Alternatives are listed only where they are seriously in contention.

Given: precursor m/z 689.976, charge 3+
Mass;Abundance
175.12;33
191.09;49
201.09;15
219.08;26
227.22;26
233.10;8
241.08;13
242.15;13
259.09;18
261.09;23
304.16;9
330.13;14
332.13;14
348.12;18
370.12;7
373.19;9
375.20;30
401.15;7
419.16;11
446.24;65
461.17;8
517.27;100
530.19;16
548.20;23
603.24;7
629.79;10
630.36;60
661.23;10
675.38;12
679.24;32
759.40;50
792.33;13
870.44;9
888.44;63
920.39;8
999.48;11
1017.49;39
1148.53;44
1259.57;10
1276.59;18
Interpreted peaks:
175.12,y1
191.09,a2
201.09,int EA
219.08,b2
233.10,int ME-CO
241.08,int Q(+0.98)E-H2O
242.15,int IQ
259.09,int Q(+0.98)E
261.09,int ME
304.16,y2
330.13,int EAE
332.13,int MEA
348.12,b3
373.19,int MIQ
375.20,y3
401.15,b4-H2O
419.16,b4
446.24,y4
461.17,int MEAE
517.27,y5
530.19,b5-H2O
548.20,b5
629.79,y11-H2O²⁺
630.36,y6
661.23,b6-H2O
679.24,b6
759.40,y7
792.33,b7
870.44,y8-H2O
888.44,y8
920.39,b8
999.48,y9-H2O
1017.49,y9
1148.53,y10
1259.57,y11-NH3
1276.59,y11
Hits:
* SMEAEMIQMQ(+0.98)EELAAAER (0.99)
Mods: deamidation on Q10
Intensity explained: 95%
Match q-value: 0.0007
From protein: Myosin-9 isoform X1 (myh9b, A0AC58J082)
Protein positions: 1680-1697
Protein's organism: Danio rerio
Order not fixed by the main ion series: S1-M2

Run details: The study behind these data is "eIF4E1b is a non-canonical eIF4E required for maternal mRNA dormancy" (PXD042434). The sample is from Danio rerio. The sample was digested using trypsin. The fragmentation method was HCD.